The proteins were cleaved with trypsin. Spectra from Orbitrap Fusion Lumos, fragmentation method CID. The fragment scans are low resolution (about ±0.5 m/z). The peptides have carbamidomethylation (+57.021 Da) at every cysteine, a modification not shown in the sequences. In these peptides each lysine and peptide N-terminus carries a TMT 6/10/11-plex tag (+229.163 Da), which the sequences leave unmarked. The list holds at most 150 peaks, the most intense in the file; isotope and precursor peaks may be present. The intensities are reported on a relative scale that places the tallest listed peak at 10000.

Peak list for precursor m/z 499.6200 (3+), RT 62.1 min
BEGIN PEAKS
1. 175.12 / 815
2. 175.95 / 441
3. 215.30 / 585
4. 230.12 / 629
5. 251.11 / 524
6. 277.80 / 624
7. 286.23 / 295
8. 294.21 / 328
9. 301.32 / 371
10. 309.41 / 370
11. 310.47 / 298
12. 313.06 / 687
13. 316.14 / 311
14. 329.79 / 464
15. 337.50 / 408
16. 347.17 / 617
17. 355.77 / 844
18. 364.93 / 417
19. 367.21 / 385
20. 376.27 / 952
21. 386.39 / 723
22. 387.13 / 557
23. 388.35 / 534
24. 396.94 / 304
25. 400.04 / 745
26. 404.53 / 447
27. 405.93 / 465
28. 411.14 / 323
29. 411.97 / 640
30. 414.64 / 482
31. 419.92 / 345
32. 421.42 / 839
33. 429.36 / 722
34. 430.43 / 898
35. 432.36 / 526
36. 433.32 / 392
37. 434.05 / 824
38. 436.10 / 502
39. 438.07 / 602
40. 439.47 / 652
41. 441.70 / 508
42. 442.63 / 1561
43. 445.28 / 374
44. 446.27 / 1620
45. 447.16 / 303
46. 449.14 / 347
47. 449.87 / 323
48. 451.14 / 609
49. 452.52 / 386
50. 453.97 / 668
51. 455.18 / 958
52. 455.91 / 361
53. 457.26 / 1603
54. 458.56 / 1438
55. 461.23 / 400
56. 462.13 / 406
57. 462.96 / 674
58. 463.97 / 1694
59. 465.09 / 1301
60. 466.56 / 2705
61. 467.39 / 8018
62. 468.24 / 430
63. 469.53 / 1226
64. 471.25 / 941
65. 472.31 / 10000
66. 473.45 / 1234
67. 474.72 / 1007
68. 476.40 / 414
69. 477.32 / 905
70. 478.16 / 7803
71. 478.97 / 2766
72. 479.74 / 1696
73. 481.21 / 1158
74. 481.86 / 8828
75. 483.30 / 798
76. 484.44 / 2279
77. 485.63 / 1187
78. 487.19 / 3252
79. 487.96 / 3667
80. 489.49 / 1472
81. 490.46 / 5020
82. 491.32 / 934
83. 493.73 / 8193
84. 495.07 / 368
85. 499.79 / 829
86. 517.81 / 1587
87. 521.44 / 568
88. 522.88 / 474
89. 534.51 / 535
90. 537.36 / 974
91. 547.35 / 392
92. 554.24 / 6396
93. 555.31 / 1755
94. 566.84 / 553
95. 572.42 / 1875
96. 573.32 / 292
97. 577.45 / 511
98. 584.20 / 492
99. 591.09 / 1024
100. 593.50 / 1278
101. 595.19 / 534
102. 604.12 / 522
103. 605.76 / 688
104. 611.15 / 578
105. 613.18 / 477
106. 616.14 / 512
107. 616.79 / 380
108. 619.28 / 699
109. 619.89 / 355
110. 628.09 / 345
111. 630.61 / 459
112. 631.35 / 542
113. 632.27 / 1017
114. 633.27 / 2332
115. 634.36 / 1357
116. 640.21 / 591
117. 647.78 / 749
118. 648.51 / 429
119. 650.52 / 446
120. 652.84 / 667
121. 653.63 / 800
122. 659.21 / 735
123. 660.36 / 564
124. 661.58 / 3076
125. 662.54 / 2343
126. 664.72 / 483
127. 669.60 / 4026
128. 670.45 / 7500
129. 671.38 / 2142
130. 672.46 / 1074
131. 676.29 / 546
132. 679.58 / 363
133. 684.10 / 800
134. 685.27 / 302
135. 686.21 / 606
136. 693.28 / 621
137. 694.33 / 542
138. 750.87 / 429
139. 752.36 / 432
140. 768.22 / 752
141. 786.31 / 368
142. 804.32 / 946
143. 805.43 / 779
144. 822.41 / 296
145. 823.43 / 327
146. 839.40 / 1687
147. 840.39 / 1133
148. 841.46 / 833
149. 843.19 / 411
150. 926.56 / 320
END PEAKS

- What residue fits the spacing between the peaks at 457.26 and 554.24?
  It works out to 96.98, which fits proline (P) (residue mass 97.05).

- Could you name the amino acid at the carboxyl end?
  The residue is arginine (R).

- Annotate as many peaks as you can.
  175.12 → y1
457.26 → y4
554.24 → y5
355.77 → y6^2
591.09 → y11^2
430.43 → b2
572.42 → b4
472.31 → b7^2
633.27 → b10^2
661.58 → b11^2
493.73 → p-18^3
555.31 → y5 13C
573.32 → b4 13C

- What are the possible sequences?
  #1 SLAASQRPPQGR - 99%